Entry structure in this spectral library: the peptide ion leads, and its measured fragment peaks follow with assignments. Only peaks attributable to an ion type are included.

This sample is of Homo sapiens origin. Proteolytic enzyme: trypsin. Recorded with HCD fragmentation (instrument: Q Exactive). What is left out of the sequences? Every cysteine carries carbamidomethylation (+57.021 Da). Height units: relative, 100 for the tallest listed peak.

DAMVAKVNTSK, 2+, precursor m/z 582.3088
104.0531 ... 59 imm(M)
129.1022 ... 31 y1-H2O
130.0863 ... 10 y1-NH3
147.1127 ... 28 y1
159.0762 ... 30 a2
187.0713 ... 35 b2
234.1450 ... 11 y2
318.1117 ... 63 b3
389.1816 ... 6 a4
417.1799 ... 12 b4
423.7552 ... 13 y8 2+
449.2351 ... 19 y4
489.2752 ... 27 y9 2+
524.7933 ... 8 y10 2+
548.3034 ... 29 y5
676.3978 ... 29 y6
729.4229 ... 9 y7-H2O
730.4111 ... 6 y7-NH3
747.4346 ... 100 y7
846.5031 ... 64 y8
977.5429 ... 21 y9
Estimated confidence: very high

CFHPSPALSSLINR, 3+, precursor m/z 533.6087
110.0714 ... 57 imm(H)
120.0808 ... 42 imm(F)
157.1334 ... 23 AL-CO internal
173.1284 ... 26 LS-CO internal
175.1190 ... 25 y1
185.1284 ... 18 AL internal
201.1232 ... 16 LS internal
289.1613 ... 15 y2
402.2453 ... 61 y3
445.1646 ... 40 b3
515.3296 ... 41 y4
602.3607 ... 55 y5
611.2374 ... 13 b5-H2O
629.2487 ... 20 b5
671.3824 ... 9 y6-H2O
689.3928 ... 96 y6
769.3400 ... 12 a7
797.3375 ... 100 b7
802.4757 ... 15 y7
910.4222 ... 18 b8
1066.4751 ... 9 b10-H2O
Estimated confidence: very high

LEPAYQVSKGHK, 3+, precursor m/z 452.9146
102.0553 ... 18 imm(E)
129.1022 ... 25 y1-H2O
130.0863 ... 8 y1-NH3
136.0756 ... 29 imm(Y)
141.1021 ... 33 PA-CO internal
147.1128 ... 13 y1
169.0971 ... 43 PA internal
215.1390 ... 100 a2
243.1340 ... 37 b2
284.1718 ... 6 y2
292.1294 ... 10 YQ internal
332.1606 ... 15 PAY internal
341.1933 ... 12 y3
372.2046 ... 23 y10 3+
460.2183 ... 18 PAYQ internal
464.7533 ... 6 y8-H2O 2+
473.7584 ... 20 y8 2+
500.2726 ... 8 y9-H2O 2+
509.2779 ... 22 y9 2+
538.3085 ... 8 y5-H2O
548.7977 ... 16 y10-H2O 2+
556.3203 ... 25 y5
557.8033 ... 63 y10 2+
613.3184 ... 5 y11-H2O 2+
637.3831 ... 7 y6-H2O
655.3884 ... 28 y6
765.4347 ... 6 y7-H2O
766.4189 ... 10 y7-NH3
783.4470 ... 18 y7
946.5095 ... 34 y8
1017.5469 ... 15 y9
Estimated confidence: very high